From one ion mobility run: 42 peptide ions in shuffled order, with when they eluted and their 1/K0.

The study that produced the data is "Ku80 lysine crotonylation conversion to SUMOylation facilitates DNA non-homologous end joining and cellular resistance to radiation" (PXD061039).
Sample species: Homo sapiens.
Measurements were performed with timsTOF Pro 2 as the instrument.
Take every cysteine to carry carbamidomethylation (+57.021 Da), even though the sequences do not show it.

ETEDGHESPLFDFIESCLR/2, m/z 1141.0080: 79.4 min, 1/K0 1.244
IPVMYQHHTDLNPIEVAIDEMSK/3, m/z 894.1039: 71.0 min, 1/K0 1.016
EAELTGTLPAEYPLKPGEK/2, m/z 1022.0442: 39.9 min, 1/K0 1.283
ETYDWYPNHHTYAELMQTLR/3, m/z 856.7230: 56.7 min, 1/K0 0.991
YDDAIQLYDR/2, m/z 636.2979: 30.4 min, 1/K0 0.944
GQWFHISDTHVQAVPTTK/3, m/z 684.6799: 33.6 min, 1/K0 0.956
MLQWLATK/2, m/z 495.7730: 38.3 min, 1/K0 0.835
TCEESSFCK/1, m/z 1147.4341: 5.7 min, 1/K0 1.161
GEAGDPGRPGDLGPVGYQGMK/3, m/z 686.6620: 26.1 min, 1/K0 0.859
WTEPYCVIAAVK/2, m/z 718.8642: 52.2 min, 1/K0 1.028
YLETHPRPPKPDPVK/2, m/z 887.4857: 7.8 min, 1/K0 1.108
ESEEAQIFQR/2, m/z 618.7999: 20.2 min, 1/K0 0.911
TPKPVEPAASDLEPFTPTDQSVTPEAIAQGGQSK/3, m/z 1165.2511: 53.1 min, 1/K0 1.090
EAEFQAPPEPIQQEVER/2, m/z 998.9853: 40.1 min, 1/K0 1.157
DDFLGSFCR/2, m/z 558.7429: 44.7 min, 1/K0 0.886
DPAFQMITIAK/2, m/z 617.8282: 52.2 min, 1/K0 0.937
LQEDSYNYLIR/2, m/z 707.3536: 36.8 min, 1/K0 1.025
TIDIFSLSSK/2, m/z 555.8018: 52.4 min, 1/K0 0.881
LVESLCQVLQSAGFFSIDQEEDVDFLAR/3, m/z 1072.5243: 88.5 min, 1/K0 1.113
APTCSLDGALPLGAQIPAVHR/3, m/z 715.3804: 52.5 min, 1/K0 1.007
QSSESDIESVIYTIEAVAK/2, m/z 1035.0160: 84.8 min, 1/K0 1.195
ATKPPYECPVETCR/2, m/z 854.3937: 10.9 min, 1/K0 1.048
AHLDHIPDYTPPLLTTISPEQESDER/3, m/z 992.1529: 56.5 min, 1/K0 1.009
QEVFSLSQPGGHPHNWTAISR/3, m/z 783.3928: 33.7 min, 1/K0 0.964
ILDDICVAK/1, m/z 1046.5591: 29.6 min, 1/K0 1.241
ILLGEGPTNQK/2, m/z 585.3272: 17.2 min, 1/K0 0.910
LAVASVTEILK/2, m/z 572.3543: 53.1 min, 1/K0 0.921
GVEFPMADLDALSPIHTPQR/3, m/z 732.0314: 72.7 min, 1/K0 0.912
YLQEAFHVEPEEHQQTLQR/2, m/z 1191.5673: 25.9 min, 1/K0 1.299
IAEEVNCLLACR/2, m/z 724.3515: 40.5 min, 1/K0 0.998
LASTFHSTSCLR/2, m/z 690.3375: 10.2 min, 1/K0 1.015
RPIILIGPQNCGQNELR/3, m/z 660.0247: 33.9 min, 1/K0 0.885
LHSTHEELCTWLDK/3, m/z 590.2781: 24.4 min, 1/K0 0.832
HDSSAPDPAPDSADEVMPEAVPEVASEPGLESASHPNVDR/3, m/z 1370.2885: 49.4 min, 1/K0 1.139
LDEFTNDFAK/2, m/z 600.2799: 31.2 min, 1/K0 0.916
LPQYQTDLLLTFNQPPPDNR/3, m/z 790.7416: 68.4 min, 1/K0 1.000
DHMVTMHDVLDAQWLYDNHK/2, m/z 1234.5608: 55.0 min, 1/K0 1.320
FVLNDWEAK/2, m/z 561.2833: 40.0 min, 1/K0 0.923
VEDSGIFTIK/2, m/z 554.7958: 35.8 min, 1/K0 0.877
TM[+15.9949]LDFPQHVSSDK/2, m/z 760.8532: 18.1 min, 1/K0 1.028
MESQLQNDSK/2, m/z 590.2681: 3.3 min, 1/K0 0.934
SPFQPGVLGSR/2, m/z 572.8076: 27.7 min, 1/K0 0.904